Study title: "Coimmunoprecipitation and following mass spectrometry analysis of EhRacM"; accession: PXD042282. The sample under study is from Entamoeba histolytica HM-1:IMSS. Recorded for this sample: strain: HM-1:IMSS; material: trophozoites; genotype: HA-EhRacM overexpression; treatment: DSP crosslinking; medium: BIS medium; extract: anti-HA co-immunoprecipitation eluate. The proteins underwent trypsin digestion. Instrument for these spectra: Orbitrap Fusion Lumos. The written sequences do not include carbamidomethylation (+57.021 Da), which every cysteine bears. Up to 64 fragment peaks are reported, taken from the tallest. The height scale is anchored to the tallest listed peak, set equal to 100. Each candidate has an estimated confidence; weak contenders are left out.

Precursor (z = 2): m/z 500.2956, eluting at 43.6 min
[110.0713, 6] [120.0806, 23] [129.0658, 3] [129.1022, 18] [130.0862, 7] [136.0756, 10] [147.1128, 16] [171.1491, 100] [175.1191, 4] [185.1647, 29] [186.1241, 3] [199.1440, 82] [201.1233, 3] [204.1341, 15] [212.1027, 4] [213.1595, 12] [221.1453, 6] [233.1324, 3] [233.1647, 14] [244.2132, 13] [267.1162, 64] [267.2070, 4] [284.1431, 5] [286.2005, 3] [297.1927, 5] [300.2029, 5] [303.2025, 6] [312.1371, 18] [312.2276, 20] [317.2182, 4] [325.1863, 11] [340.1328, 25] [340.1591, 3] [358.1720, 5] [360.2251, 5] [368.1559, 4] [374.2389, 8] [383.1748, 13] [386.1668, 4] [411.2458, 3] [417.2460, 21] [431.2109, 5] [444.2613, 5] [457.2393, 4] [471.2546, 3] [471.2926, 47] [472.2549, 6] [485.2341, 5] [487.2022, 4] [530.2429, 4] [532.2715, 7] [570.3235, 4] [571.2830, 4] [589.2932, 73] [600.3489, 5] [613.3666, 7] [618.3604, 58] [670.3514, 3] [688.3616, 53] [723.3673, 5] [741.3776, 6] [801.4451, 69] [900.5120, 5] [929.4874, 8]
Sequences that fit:
1. VVLVGDGGVGK [99%]
Modifications: none; Calculated monoisotopic mass: 998.5760 Da; Precursor error: +0.6 ppm; Explained intensity: 55%; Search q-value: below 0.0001; Protein match: small monomeric GTPase (EHI_124520, B1N354); Species: Entamoeba histolytica
Marked peaks: 171.15 [a2], 199.14 [b2], 589.29 [y7], 801.45 [y9], 688.36 [y8], 185.16 [int. VL-CO], 417.25 [y5], 312.23 [b3], 129.10 [y1-H2O], 147.11 [y1], 204.13 [y2], 213.16 [int. VL], 532.27 [y6], 130.09 [y1-NH3], 303.20 [y3], 360.23 [y4], 900.51 [y10], 571.28 [y7-H2O], 670.35 [y8-H2O], 186.12 [y2-H2O]